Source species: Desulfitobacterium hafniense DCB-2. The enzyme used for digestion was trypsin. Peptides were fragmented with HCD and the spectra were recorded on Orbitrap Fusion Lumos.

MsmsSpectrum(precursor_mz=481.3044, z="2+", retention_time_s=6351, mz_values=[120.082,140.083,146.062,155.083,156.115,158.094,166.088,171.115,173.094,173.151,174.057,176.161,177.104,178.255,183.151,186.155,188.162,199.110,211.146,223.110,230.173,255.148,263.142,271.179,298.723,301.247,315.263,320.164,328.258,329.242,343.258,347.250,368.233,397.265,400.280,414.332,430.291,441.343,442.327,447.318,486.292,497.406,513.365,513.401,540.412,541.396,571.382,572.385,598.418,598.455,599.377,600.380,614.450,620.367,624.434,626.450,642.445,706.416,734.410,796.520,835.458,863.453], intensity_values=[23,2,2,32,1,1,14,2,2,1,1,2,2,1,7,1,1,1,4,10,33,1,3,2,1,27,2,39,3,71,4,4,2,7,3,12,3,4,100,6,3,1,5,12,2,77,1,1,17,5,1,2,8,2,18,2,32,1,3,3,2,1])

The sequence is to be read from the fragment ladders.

Precursor m/z 481.3044 at 2+ works out to 960.594 Da neutral mass.

y ions, from the C-terminus, starting at water plus a proton (19.018):
y1 166.088: +147.070 = F
y2 223.110: +57.022 = G
y3 320.164: +97.054 = P
The last y ion falls 641.44 short of MH+, which corresponds to a stretch that the mass alone does not identify

In the b series, reading runs from the N-terminus and begins at a proton (1.007):
b1 329.242: +328.235 = V with the terminal +229.16
b2 442.327: +113.085 = L/I
b3 541.396: +99.069 = V
b4 642.445: +101.049 = T
b6 796.520: +154.075 = a gap that fits G + P (order open)
Spacing between the final b ion and MH+ minus water: 147.07 = F

The peptide matched here is [+229.1629]-VIVTPGF; its mass is calculated as 960.585 Da. Telling L from I takes more than these masses.

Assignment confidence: confident, 98%
Ion assignments: 166.088 is y1, 223.110 is y2, 320.164 is y3, 329.242 is b1, 442.327 is b2, 541.396 is b3, 642.445 is b4, 796.520 is b6, 624.434 is b4-H2O, 301.247 is a1, 414.332 is a2, 513.401 is a3, 614.450 is a4, 155.083 is internal PG, 171.115 is internal TP-CO, 199.110 is internal TP, 120.082 is imm(F), 230.173 is whole tag